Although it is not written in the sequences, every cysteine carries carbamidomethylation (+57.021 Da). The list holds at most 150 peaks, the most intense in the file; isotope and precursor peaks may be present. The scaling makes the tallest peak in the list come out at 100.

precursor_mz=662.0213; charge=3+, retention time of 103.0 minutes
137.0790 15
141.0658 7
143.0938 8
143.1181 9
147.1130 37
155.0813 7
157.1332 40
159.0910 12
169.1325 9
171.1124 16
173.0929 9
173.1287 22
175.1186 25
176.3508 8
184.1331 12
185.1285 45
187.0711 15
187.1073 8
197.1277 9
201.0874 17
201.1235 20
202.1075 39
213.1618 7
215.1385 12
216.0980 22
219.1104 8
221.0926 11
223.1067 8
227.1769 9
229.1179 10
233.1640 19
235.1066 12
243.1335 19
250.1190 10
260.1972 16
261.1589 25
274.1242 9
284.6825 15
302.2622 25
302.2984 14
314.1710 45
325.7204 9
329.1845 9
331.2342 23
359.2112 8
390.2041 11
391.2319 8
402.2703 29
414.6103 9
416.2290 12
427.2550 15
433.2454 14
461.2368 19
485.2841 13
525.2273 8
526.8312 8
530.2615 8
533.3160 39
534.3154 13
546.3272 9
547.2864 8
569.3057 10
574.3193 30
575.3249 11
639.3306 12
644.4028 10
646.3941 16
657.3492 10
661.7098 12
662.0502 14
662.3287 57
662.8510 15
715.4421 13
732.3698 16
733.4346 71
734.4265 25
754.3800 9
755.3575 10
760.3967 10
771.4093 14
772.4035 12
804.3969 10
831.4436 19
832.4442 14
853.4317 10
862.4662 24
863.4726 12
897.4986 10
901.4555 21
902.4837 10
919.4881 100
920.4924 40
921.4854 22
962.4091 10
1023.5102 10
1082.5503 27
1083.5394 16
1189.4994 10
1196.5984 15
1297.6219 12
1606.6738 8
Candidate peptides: {"IAELFLTNYGESLMAALK": "firm, 99%"}
PTMs: none | Chemical formula: C91H146N20O27S | Precursor error: +1.7 ppm | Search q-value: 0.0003 | Taxon: Ectocarpus siliculosus | Neutral mass: 1983.042 Da | Order not shown by the fragments: I1-A2, L6-T7
Explained peaks: 147.1130 y1, 260.1972 y2, 331.2342 y3, 402.2703 y4, 533.3160 y5, 646.3941 y6, 733.4346 y7, 862.4662 y8, 919.4881 y9, 1082.5503 y10, 1196.5984 y11, 185.1285 b2, 314.1710 b3, 427.2550 b4, 574.3193 b5, 157.1332 a2, 546.3272 a5, 274.1242 MAA internal, 329.1845 LTN internal, 390.2041 ELF internal, 461.2368 AELF internal, 534.3154 y5 M+1, 575.3249 b5 M+1, 863.4726 y8 M+1, 920.4924 y9 M+1

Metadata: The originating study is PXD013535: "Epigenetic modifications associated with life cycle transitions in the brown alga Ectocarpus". The sample material stems from Ectocarpus siliculosus. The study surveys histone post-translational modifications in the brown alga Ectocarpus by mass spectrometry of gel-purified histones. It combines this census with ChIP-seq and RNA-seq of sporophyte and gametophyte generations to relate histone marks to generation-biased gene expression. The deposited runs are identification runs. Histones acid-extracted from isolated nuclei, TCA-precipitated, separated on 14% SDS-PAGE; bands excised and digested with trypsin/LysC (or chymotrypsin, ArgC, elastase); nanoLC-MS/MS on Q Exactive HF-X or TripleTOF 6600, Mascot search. The sample: strain: Ec32; material: histones from isolated nuclei; extract: acid-extracted histones, SDS-PAGE gel band, protease digest. The proteins had been digested by trypsin. Instrument: Q Exactive HF-X (fragmentation by HCD).